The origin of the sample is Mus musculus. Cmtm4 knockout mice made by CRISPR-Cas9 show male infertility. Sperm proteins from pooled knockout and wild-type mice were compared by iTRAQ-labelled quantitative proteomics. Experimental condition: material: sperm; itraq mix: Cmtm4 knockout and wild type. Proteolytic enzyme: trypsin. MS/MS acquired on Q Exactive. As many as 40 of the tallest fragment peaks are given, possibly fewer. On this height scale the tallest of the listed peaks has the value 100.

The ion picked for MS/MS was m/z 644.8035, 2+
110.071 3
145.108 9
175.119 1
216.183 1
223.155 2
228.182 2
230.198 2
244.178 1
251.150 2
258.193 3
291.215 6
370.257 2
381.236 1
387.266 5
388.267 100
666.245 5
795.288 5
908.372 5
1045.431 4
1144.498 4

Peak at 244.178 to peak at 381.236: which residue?
The gap is 137.058, which matches histidine (H), residue mass 137.059.

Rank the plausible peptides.
(+144.10)-VHLEGC(+57.02)C(+57.02)GGR
Match probability: 0.99
Runners-up: n/a

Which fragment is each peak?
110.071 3 H immonium
145.108 9 cleaved tag
175.119 1 y1
216.183 1 a1
223.155 2 ?
228.182 2 ?
230.198 2 ?
244.178 1 b1
251.150 2 ?
258.193 3 ?
291.215 6 ?
370.257 2 ?
381.236 1 b2
387.266 5 ?
388.267 100 ?
666.245 5 y6
795.288 5 y7
908.372 5 y8
1045.431 4 y9
1144.498 4 ?